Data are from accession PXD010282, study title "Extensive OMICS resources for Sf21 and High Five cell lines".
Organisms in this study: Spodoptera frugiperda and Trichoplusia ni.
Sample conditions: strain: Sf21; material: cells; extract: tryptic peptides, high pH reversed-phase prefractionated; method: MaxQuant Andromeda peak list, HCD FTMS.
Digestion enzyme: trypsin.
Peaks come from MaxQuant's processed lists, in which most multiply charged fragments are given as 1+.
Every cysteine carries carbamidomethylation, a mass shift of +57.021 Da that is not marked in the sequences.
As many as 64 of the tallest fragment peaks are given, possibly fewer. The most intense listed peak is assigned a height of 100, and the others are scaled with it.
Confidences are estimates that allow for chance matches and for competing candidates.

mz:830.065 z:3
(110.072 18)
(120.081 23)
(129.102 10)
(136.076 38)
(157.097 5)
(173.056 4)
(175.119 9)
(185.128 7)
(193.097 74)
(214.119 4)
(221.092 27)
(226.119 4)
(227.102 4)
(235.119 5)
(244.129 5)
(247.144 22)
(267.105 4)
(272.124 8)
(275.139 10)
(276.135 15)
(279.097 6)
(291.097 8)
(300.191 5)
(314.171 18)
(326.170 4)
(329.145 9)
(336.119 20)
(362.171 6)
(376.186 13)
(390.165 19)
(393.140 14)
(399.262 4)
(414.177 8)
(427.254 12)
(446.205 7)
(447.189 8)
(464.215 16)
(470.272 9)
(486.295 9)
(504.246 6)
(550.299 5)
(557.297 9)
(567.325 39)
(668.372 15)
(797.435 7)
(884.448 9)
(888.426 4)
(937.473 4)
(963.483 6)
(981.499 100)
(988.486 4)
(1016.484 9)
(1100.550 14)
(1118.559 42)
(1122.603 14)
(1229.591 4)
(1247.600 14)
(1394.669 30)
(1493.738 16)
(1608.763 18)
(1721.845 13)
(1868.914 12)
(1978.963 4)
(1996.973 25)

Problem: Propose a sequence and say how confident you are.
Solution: {"GYDGVGAFLDVFEHPSETPPPTR": "99%"}

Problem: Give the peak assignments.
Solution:
- Imm-H, 110.072
- Imm-F, 120.081
- int(GV-CO), 129.102
- Imm-Y, 136.076
- int(GV), 157.097
- int(DG), 173.056
- y1, 175.119
- a2, 193.097
- int(GVG), 214.119
- b2, 221.092
- int(HP), 235.119
- int(VF), 247.144
- int(DGV), 272.124
- int(GAF), 276.135
- int(YD), 279.097
- int(DGVG), 329.145
- b3, 336.119
- int(DVF), 362.171
- int(FLD), 376.186
- b4, 393.140
- int(FEH), 414.177
- y4, 470.272
- y5-NH3, 550.299
- y5, 567.325
- y6, 668.372
- y8, 884.448
- y9-H2O, 963.483
- y9, 981.499
- y10-H2O, 1100.550
- y10, 1118.559
- y11-H2O, 1229.591
- y11, 1247.600
- y12, 1394.669
- y13, 1493.738
- y14, 1608.763
- y15, 1721.845
- y16, 1868.914
- y18-H2O, 1978.963
- y18, 1996.973

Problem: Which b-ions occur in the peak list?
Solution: b2, b3 and b4.

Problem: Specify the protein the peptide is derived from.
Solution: U1 small nuclear ribonucleoprotein 70 kDa (LOC118280838, A0A9R0DJN8, Spodoptera frugiperda), residues 36 to 58; the same sequence is also encoded elsewhere (other genes: 1).

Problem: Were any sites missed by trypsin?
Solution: Missed cleavages: none.

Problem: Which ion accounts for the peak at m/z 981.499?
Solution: At m/z 981.499: y9, corresponding to the last 9 residues (PSETPPPTR), charge 1+.